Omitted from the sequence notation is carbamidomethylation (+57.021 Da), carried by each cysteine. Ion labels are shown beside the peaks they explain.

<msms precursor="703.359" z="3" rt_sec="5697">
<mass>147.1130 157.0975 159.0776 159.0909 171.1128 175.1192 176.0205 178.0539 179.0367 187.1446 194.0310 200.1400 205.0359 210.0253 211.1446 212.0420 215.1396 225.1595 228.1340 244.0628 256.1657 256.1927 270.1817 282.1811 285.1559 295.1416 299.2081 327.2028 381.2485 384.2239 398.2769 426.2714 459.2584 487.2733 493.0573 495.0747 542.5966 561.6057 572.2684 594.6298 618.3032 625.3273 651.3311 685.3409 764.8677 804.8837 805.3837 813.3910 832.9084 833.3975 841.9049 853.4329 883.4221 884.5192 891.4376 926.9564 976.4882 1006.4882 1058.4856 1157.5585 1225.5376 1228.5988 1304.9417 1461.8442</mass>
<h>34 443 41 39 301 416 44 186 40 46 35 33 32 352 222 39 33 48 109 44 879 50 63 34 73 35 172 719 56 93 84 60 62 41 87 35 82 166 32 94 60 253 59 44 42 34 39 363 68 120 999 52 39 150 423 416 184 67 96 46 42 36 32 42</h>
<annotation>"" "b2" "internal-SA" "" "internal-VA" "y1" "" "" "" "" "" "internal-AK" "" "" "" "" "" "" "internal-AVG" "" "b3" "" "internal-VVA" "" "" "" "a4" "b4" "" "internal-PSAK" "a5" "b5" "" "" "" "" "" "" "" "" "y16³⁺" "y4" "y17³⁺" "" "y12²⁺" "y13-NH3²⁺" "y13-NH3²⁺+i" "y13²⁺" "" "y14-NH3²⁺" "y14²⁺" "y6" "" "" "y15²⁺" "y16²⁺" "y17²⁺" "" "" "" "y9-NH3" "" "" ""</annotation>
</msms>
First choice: GVVAVGPSAKEMEIDMYRR [very high, 99%]
Elemental formula: C90H150N26O28S2; Monoisotopic mass: 2107.0554 Da; Bond coverage: 9 of 18; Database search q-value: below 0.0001; Protein match: Pentacotripeptide-repeat region of PRORP domain-containing protein (LtaPh_2017200, A0A640KET7); Protein positions: 27-45; Observed mass: 2107.055 Da; Residues whose order the peaks leave open: G1-V2, S8-E13, I14-D15, M16-R18

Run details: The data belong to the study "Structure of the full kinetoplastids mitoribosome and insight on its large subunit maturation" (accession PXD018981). Organisms in this study: Leishmania tarentolae and Trypanosoma cruzi cruzi. The protease here was trypsin. Data were collected with HCD fragmentation on Q Exactive.